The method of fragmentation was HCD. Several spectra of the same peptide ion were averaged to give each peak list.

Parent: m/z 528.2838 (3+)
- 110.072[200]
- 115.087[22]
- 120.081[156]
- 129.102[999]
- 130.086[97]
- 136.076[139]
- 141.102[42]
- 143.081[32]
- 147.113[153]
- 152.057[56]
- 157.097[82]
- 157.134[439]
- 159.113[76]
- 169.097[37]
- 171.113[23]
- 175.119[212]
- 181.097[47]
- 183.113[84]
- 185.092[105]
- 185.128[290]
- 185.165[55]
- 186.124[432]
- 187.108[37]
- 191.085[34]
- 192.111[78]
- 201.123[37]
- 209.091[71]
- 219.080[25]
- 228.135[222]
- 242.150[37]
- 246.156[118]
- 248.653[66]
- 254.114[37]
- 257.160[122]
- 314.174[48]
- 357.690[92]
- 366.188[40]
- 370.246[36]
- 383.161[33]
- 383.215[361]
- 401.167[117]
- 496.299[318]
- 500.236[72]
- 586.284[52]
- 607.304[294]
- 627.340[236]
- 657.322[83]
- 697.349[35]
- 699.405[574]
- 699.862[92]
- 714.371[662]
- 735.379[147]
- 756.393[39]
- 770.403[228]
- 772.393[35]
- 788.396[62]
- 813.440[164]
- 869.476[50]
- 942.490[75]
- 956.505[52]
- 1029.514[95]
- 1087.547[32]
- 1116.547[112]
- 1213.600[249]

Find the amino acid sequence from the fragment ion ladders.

Precursor m/z 528.2838 at 3+ works out to 1581.830 Da neutral mass.

y series (read from the C-terminus; start 19.018, water plus a proton):
y1 175.119: +156.101 = R
y2 246.156: +71.037 = A
y3 383.215: +137.059 = H
y4 496.299: +113.084 = L/I
y5 627.340: +131.041 = M
y6 714.371: +87.031 = S
y7 813.440: +99.069 = V
y8 942.490: +129.050 = E
y9 1029.514: +87.024 = S
y10 1116.547: +87.033 = S
y11 1213.600: +97.053 = P
Going from the last y ion to the whole peptide (MH+): 369.24 = a stretch of undetermined residues

b ions: N-terminus first, starting mass one proton (1.007):
b2 185.128: +184.121 = a gap that may be A + L/I (this step gives no order)
b3 242.150: +57.022 = G
b4 370.246: +128.096 = K
b(n) 770.403: +400.157 = a stretch of undetermined residues
b(n) 869.476: +99.073 = V
b(n) 956.505: +87.029 = S
b(n) 1087.547: +131.042 = M

Putting the steps together: {184.121}GKPSSEVSMLHAR. This is not a full sequence. Leu and Ile weigh the same, so both are written L.

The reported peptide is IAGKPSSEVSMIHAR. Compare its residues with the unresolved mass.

184.121: IA, 184.121 by calculation
The peptide's calculated mass is 1581.830 Da.

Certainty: 0.99
Fragment matches: 175.119 y1, 246.156 y2, 383.215 y3, 192.111 y3^2+, 496.299 y4, 248.653 y4^2+, 627.340 y5, 314.174 y5^2+, 714.371 y6, 357.690 y6^2+, 813.440 y7, 942.490 y8, 1029.514 y9, 1116.547 y10, 1213.600 y11, 607.304 y11^2+, 699.862 y13^2+, 735.379 y14^2+, 185.128 b2, 242.150 b3, 370.246 b4, 770.403 b8, 869.476 b9, 956.505 b10, 1087.547 b11, 366.188 y3-NH3, 697.349 y6-NH3, 157.134 a2, 157.097 int(PS-CO), 159.113 int(VS-CO), 169.097 int(VS-H2O), 185.092 int(PS), 186.124 int(GK), 187.108 int(VS), 191.085 int(SM-CO), 219.080 int(SM), 257.160 int(AGK), 401.167 int(PSSE), 500.236 int(PSSEV), 110.072 immonium H